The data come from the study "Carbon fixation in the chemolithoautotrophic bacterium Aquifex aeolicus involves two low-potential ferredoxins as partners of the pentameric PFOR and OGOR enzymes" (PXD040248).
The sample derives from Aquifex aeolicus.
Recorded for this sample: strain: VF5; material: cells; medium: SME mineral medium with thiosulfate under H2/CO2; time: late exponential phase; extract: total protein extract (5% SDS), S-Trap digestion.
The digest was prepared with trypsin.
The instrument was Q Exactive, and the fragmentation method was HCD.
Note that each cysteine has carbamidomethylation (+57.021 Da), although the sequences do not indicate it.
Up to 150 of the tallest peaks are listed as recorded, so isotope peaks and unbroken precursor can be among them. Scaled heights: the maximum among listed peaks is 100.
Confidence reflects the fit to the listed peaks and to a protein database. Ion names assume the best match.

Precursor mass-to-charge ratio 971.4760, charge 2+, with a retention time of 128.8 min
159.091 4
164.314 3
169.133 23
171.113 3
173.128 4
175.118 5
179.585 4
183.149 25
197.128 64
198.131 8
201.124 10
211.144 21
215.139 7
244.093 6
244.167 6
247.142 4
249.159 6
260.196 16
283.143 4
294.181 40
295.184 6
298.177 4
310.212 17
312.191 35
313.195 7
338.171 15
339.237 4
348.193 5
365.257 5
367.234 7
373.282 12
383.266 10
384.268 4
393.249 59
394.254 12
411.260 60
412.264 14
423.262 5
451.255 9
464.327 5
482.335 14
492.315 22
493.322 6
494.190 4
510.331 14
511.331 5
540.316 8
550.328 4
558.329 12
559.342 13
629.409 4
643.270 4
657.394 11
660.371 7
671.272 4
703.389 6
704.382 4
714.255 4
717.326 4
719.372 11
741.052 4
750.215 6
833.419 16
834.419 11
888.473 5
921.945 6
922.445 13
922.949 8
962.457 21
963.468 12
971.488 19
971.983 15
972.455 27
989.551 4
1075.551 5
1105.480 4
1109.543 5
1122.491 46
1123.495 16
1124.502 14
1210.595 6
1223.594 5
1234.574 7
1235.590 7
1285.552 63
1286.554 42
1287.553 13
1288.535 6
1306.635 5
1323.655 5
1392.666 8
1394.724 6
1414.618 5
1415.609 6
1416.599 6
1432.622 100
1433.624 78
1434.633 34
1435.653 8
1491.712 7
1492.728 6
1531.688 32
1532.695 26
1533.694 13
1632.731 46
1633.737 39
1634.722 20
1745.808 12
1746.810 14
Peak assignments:
169.133: a2+
173.128: int TV-CO
183.149: int PI-CO
197.128: b2+
198.131: b2+ M+1
201.124: int TV
211.144: int PI
215.139: int IT
244.093: int EN
247.142: int VF
260.196: y2+
294.181: int PIT-H2O
295.184: int PIT-H2O M+1
310.212: b3+
312.191: int PIT
313.195: int PIT M+1
348.193: int TVF
373.282: y3+
383.266: a4+
384.268: a4+ M+1
393.249: b4-H2O+
394.254: b4-H2O+ M+1
411.260: b4+
412.264: b4+ M+1
482.335: a5+
492.315: b5-H2O+
493.322: b5-H2O+ M+1
510.331: b5+
511.331: b5+ M+1
558.329: int PITVF
559.342: y5+
657.394: b6+
719.372: y6+
833.419: y7+
834.419: y7+ M+1
921.945: y15++
922.445: y15++ M+1
922.949: y15++ M+2
962.457: y8+
963.468: y8+ M+1
1109.543: b9+
1122.491: y9+
1123.495: y9+ M+1
1124.502: y9+ M+2
1285.552: y10+
1286.554: y10+ M+1
1287.553: y10+ M+2
1414.618: y11-H2O+
1415.609: y11-NH3+
1432.622: y11+
1433.624: y11+ M+1
1434.633: y11+ M+2
1531.688: y12+
1532.695: y12+ M+1
1533.694: y12+ M+2
1632.731: y13+
1633.737: y13+ M+1
1745.808: y14+
1746.810: y14+ M+1
Best match: VPITVFYCENCGEIIK (secure, 99%)
Monoisotopic mass: 1940.9376 Da
Matched intensity: 79%
Bonds covered: 13 of 15
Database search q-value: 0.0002
Species: Aquifex aeolicus
Precursor neutral mass: 1940.937 Da